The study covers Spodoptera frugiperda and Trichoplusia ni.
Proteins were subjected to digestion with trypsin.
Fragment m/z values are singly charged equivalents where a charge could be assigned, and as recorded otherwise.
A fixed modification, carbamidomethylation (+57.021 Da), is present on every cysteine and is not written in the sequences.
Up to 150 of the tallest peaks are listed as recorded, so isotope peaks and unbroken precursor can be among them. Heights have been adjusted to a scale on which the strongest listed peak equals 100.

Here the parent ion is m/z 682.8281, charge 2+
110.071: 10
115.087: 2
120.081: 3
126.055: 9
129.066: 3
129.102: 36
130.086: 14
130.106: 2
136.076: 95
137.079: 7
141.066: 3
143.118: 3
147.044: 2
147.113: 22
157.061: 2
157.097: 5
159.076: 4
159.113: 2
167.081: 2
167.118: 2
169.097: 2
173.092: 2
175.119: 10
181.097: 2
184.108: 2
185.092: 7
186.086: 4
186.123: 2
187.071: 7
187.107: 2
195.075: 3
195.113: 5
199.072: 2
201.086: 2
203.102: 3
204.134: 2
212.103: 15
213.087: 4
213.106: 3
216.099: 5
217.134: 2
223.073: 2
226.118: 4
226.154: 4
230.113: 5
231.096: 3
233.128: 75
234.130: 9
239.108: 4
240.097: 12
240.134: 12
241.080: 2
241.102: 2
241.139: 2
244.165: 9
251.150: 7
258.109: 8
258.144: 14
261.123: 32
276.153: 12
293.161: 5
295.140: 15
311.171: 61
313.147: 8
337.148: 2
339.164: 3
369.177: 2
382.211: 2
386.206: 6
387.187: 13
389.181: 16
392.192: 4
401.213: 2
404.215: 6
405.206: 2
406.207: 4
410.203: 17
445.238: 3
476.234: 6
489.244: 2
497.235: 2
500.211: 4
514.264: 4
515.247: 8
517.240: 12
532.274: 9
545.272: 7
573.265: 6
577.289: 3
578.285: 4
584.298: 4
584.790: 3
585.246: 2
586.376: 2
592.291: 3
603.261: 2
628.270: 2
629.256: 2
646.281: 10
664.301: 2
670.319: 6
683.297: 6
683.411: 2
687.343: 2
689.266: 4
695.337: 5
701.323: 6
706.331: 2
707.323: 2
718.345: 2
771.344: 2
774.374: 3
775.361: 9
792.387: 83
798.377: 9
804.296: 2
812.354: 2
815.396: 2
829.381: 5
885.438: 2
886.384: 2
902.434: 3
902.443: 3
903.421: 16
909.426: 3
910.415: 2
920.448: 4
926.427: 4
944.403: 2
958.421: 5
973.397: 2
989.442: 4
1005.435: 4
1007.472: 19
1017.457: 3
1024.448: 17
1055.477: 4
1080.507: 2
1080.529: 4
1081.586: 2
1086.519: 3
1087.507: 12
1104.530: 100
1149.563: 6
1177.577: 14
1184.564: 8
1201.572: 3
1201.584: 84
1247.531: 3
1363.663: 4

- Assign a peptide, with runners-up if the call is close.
  1. YPPSQPYQQEK | 0.99

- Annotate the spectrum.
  {"129.102": "y1-H2O", "130.086": "y1-NH3", "130.106": "y1-H2O 13C", "136.076": "imm. Y", "137.079": "imm. Y 13C", "147.113": "y1", "157.097": "int PS-CO", "167.081": "int PS-H2O", "167.118": "int PP-CO", "185.092": "int PS", "195.113": "int PP", "216.099": "int SQ", "226.118": "int QP", "230.113": "int QE-CO", "233.128": "a2", "234.130": "a2 13C", "240.097": "int QE-H2O", "241.102": "int QE-H2O 13C", "258.109": "int QE", "258.144": "y2-H2O", "261.123": "b2", "276.153": "y2", "339.164": "y5-H2O²⁺", "386.206": "y3-H2O", "387.187": "y3-NH3", "389.181": "int QPY", "404.215": "y3", "410.203": "int PPSQ", "514.264": "y4-H2O", "515.247": "y4-NH3", "517.240": "int QPYQ", "532.274": "y4", "545.272": "a5", "573.265": "b5", "592.291": "y10-H2O²⁺", "646.281": "int PYQQE", "670.319": "b6", "695.337": "y5", "701.323": "int PSQPYQ", "774.374": "y6-H2O", "775.361": "y6-NH3", "792.387": "y6", "902.434": "y7-H2O", "903.421": "y7-NH3", "920.448": "y7", "944.403": "b8-NH3", "1007.472": "y8", "1086.519": "y9-H2O", "1087.507": "y9-NH3", "1104.530": "y9", "1184.564": "y10-NH3", "1201.584": "y10"}

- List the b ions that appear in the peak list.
  b2, b5 and b6.